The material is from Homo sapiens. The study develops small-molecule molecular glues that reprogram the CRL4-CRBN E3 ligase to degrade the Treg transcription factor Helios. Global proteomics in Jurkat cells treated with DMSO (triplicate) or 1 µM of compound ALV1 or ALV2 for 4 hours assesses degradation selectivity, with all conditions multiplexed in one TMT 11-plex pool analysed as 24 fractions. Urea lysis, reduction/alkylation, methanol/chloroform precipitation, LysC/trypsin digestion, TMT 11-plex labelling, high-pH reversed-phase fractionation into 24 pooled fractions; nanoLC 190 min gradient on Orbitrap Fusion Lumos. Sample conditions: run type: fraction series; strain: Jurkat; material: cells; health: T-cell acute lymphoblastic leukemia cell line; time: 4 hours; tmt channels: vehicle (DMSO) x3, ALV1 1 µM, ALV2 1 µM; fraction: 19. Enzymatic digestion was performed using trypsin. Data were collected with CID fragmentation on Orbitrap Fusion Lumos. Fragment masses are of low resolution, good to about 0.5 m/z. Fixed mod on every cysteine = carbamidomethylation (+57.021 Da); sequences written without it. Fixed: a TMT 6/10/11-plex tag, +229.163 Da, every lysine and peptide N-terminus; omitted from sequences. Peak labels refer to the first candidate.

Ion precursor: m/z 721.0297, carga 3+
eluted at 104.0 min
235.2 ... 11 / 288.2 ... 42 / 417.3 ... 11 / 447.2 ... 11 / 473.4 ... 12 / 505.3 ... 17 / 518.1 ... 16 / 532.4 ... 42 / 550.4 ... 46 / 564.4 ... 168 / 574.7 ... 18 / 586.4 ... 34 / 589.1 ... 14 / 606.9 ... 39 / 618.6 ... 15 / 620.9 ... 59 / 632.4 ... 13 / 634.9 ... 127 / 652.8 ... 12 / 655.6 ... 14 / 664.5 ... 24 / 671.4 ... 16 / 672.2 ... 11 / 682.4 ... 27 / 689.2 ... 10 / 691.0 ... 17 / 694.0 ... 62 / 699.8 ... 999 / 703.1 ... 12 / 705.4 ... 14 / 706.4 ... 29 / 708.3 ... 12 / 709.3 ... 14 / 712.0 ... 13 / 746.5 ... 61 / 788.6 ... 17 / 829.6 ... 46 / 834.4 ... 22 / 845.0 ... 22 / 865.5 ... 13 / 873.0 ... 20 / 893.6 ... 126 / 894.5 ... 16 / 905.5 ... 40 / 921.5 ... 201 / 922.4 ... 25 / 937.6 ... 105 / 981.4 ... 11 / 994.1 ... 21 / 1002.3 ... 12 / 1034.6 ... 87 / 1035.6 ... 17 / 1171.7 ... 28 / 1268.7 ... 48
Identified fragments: 699.8 [y11-H2O(2+) or y11-NH3(2+)], 921.5 [y7], 564.4 [b7(2+)], 634.9 [y10(2+)], 893.6 [b5], 937.6 [b13(2+)], 1034.6 [y8], 746.5 [b4], 620.9 [b8(2+)], 1268.7 [y10], 288.2 [y2], 586.4 [y9(2+)], 706.4 [y5], 1171.7 [y9], 922.4 [y7+i], 664.5 [b9(2+)], 834.4 [y6], 994.1 [b14(2+)], 873.0 [b12(2+)], 1035.6 [y8+i], 894.5 [b5+i]
Best match: QM[Oxidation]LQFPHISQCEELR 99%
Precursor error: +0.6 ppm
Matched intensity: 77%
Cleavages seen: 10 of 14
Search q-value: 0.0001
Source protein: G protein-coupled receptor kinase 6 (GRK6, P43250)
Protein positions: 32-46